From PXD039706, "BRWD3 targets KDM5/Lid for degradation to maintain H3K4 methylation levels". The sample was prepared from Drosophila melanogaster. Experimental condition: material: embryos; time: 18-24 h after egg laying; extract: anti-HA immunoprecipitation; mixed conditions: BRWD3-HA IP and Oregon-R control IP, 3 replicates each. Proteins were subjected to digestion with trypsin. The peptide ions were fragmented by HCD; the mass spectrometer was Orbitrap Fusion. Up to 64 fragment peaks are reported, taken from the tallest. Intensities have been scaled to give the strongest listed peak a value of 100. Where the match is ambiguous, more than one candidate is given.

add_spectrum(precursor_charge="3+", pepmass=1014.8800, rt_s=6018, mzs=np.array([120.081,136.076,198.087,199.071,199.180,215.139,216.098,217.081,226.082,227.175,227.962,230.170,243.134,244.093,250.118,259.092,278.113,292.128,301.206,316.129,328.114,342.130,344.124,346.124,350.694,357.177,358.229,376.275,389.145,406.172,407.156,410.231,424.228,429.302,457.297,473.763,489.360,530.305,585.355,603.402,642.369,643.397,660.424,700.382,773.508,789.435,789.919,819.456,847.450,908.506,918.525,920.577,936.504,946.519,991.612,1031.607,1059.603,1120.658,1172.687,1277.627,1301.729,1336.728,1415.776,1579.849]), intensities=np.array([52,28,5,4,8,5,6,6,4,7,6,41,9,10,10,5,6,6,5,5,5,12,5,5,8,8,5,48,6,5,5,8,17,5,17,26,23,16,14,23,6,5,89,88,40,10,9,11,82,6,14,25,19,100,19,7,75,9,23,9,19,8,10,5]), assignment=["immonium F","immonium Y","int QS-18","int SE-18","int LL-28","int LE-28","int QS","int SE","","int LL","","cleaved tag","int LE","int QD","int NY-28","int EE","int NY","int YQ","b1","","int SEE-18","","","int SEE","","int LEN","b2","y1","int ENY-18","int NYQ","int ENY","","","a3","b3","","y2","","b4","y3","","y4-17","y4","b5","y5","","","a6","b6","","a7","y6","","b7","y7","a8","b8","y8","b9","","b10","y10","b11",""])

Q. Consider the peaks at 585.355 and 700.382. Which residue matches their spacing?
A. The step is 115.027; aspartate (D) has residue mass 115.027 and matches it.

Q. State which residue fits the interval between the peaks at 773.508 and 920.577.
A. With a residue mass of 147.068, phenylalanine (F) matches the gap of 147.069.

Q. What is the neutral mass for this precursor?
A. By the relation M = (m/z − 1.00728) × 3, M is 3041.618 Da.

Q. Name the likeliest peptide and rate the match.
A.
  (tmt)-AGVQDFVLLENYQSEEAFIGNLK(tmt) (0.99)